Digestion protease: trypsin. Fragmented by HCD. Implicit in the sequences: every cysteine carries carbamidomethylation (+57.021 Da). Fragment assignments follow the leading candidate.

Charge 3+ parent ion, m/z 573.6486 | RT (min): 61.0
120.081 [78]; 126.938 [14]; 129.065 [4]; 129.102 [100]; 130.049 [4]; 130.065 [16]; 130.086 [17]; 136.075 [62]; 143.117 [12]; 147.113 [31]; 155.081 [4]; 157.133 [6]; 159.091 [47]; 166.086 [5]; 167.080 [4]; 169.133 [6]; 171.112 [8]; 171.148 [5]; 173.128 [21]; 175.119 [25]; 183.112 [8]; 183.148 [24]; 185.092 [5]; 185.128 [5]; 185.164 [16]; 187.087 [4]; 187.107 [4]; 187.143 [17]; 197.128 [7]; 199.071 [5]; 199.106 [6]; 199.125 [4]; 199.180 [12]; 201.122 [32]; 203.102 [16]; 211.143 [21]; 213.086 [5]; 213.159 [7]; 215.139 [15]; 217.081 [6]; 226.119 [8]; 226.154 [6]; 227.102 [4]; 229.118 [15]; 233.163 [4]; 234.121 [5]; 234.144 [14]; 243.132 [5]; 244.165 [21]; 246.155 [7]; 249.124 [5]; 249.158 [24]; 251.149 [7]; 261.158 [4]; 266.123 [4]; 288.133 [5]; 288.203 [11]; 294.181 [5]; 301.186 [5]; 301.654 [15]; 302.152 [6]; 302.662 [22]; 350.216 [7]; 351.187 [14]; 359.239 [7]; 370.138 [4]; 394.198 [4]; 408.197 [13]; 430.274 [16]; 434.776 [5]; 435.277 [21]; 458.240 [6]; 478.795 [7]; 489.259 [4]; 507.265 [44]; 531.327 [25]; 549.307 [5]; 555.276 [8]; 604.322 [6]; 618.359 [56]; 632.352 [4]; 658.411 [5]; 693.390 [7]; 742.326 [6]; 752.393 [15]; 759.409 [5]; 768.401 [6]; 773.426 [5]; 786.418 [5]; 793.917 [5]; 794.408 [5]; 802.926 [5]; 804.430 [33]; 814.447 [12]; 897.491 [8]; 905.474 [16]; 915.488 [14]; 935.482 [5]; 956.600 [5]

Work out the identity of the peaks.
175.119 = y1 +R; 246.155 = y2 +A; 359.239 = y3 +L; 430.274 = y4 +A; 531.327 = y5 +T; 618.359 = y6 +S; 804.430 = y7 +W; 905.474 = y8 +T; 408.197 = b4; 507.265 = b5 +V; 604.322 = b6 +P; 302.662 = b6 2+; 351.187 = b7 2+ +P; 814.447 = b8 +L; 915.488 = b9 +T; 786.418 = y7-H2O; 549.307 = y10-H2O 2+; 489.259 = b5-H2O; 897.491 = b9-H2O; 294.181 = int. VPP; 159.091 = immonium W

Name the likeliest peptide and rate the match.
AAHQVPPLTWSTALAR (confidence 0.99)

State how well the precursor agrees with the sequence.
The error is -1.4 ppm relative to the theoretical m/z of 573.6494.

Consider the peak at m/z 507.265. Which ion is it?
The peak at m/z 507.265 is the ion b5, which here means the first 5 residues (AAHQV), charge 1+.

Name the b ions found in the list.
b4, b5, b6, b7, b8 and b9.